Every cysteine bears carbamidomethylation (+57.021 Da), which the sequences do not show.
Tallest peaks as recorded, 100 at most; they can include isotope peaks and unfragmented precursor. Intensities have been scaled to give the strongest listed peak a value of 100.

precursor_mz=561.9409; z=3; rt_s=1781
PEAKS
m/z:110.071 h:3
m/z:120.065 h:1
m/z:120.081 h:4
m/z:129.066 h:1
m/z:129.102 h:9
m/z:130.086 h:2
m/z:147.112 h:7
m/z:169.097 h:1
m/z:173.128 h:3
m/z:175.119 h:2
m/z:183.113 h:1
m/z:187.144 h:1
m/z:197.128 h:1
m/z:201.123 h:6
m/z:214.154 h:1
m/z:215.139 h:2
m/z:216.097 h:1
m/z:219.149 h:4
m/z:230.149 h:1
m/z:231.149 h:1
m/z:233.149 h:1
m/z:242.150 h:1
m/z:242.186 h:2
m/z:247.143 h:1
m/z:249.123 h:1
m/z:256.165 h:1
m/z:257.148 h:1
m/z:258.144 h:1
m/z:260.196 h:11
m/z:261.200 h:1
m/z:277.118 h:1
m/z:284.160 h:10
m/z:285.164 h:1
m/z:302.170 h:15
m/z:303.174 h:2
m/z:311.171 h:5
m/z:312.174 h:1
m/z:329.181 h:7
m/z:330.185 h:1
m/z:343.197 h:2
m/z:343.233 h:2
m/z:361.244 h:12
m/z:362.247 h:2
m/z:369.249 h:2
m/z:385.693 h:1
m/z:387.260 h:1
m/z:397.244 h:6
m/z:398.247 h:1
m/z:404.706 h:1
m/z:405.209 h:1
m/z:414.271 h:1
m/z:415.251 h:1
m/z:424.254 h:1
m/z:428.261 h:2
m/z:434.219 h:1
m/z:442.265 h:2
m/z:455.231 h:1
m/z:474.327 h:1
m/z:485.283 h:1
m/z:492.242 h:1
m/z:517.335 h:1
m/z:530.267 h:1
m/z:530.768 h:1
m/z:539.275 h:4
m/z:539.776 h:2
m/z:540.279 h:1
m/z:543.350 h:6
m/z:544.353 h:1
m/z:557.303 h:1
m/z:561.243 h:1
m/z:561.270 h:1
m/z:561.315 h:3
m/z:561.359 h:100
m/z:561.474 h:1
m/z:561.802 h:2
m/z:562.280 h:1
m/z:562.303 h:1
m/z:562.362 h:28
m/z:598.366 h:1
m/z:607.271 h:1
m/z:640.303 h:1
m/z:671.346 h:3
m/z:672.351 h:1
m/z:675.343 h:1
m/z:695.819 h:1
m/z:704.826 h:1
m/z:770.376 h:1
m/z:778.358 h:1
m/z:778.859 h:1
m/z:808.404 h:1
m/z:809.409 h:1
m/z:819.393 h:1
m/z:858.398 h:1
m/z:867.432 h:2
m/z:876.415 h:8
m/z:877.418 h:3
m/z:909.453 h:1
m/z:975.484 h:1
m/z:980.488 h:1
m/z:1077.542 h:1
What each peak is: 175.119 y1 +R, 428.261 y4 +PGV, 557.303 y5 +E, 671.346 y6 +N, 808.404 y7 +H, 404.706 y7^2, 909.453 y8 +T, 455.231 y8^2, 980.488 y9 +A, 1077.542 y10 +P, 539.275 y10^2, 640.303 y12^2 +SD, 704.826 y13^2 +E, 778.358 y14^2 +F, 492.242 b4, 607.271 b5 +D, 876.415 b8 +PAT, 530.267 y10-18^2, 695.819 y13-18^2, 858.398 b8-18, 110.071 imm. H, 120.081 imm. F, 405.209 y7^2 M+1, 530.768 y10-18^2 M+1, 539.776 y10^2 M+1, 540.279 y10^2 M+2, 672.351 y6 M+1, 778.859 y14^2 M+1, 809.409 y7 M+1, 877.418 b8 M+1
Call: KFESDPATHNEPGVR
Confidence: almost certain
Mods: none; Elemental formula: C72H110N22O25; Precursor mass error: -0.2 ppm; Intensity explained: 14%; Protein's organism: Bos taurus; Specificity: one end was not made by the enzyme; Order not shown by the fragments: P12-V14

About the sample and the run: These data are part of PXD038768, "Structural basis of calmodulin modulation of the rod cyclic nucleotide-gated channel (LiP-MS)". Sample from Bos taurus. The sample: material: rod outer segment membranes. The protein sample was treated with trypsin for digestion. Which instrument and fragmentation? Orbitrap Exploris 480 and HCD.